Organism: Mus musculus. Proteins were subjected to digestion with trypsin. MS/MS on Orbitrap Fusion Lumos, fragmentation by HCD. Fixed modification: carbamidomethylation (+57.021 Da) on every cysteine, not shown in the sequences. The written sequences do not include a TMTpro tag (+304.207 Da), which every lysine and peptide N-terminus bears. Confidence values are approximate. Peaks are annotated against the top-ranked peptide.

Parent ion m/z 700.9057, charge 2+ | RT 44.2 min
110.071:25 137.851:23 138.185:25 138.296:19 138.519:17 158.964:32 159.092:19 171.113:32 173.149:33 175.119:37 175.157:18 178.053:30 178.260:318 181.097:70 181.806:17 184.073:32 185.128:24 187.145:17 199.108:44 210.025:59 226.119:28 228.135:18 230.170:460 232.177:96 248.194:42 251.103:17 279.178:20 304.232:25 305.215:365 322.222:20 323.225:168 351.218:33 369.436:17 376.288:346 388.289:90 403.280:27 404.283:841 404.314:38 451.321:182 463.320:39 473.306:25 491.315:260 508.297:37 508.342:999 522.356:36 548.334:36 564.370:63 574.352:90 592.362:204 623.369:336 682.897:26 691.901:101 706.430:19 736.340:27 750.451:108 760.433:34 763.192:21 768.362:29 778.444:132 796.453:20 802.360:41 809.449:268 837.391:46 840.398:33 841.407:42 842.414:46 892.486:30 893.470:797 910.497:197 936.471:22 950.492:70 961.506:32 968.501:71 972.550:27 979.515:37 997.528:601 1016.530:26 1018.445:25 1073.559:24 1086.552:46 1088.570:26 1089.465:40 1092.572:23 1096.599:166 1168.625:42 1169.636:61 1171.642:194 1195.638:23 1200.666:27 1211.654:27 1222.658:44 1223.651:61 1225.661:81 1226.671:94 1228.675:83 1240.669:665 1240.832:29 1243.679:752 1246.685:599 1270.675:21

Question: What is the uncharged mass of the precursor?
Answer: 1399.797 Da, the result of (m/z minus 1.00728) times 2.

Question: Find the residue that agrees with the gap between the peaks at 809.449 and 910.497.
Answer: They sit 101.048 apart, and that matches threonine (T) (residue mass 101.048).

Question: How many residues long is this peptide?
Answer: Residue count: 7.

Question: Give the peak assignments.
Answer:
- y1, 451.321
- y2, 508.342
- y3, 623.369
- y4, 809.449
- y5, 910.497
- y6, 997.528
- b1, 404.283
- b2, 491.315
- b3, 592.362
- b4, 778.444
- b5, 893.470
- b6, 950.492
- y5-H2O, 892.486
- y6-H2O, 979.515
- b2-H2O, 473.306
- b3-H2O, 574.352
- b4-H2O, 760.433
- a1, 376.288
- a2, 463.320
- a3, 564.370
- a4, 750.451
- precursor-H2O²⁺, 691.901
- imm. W, 159.092
- intact tag, 305.215

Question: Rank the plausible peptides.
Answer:
1. VSTWDGK (0.99)

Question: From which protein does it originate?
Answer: GTPase IMAP family member 4 (Gimap4, Q99JY3), residues 73 to 79.

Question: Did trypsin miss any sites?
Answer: No site was missed.

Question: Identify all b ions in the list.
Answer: b1, b2, b3, b4, b5 and b6.

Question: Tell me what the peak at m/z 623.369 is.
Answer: You are looking at y3 at m/z 623.369, which corresponds to the last 3 residues (DGK), charge 1+.